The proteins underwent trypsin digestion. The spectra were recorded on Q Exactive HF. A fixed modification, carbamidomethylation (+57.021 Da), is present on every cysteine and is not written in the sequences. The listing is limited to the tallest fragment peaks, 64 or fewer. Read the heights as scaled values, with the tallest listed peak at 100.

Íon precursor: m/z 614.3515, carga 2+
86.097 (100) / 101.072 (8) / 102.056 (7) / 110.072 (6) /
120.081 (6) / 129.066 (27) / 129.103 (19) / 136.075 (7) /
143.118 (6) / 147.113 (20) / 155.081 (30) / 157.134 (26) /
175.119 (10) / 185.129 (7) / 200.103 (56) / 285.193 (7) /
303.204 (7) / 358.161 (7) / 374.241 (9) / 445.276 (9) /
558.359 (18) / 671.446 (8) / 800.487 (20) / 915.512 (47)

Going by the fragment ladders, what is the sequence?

The precursor sits at m/z 614.3515 with charge 2+, so the neutral mass is 1226.688 Da.

y ladder from the C-terminus, baseline water + proton = 19.018:
y1 147.113: +128.095 = K
y 303.204: +156.091 = maybe R, or G + V; order not shown
y 374.241: +71.037 = A
y 445.276: +71.035 = A
y 558.359: +113.083 = L/I
y 671.446: +113.087 = L/I
y 800.487: +129.041 = E
y 915.512: +115.025 = D
Last y ion to whole peptide (MH+): 312.18 = tentatively R + R

Starting from a proton (1.007), the b series reads from the N-terminus:
b 129.066: +128.059 = maybe Q, or A + G; order not shown
b 200.103: +71.037 = A

Given the precursor mass, the b ion at 200.103 and the y ion at 915.512 break bonds that are 113.09 apart: L/I

These singly charged ions give only part of the sequence: <128.059>ALDELLAA<156.091>K. Any L could be I.

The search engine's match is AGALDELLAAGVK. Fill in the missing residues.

AG weighs 128.059, for the gap of 128.059.
GV weighs 156.090, for the gap of 156.091.
Its calculated mass is 1226.687 Da, and the precursor gives 1226.688.

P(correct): 0.99
Fragment matches: imm(L/I) 86.10, a2 101.07, imm(E) 102.06, b2 129.07, y1-H2O 129.10, y1 147.11, int(AL-CO) 157.13, int(AL) 185.13, b3 200.10, y3-H2O 285.19, y3 303.20, int(LDE) 358.16, y4 374.24, y5 445.28, y6 558.36, y7 671.45, y8 800.49, y9 915.51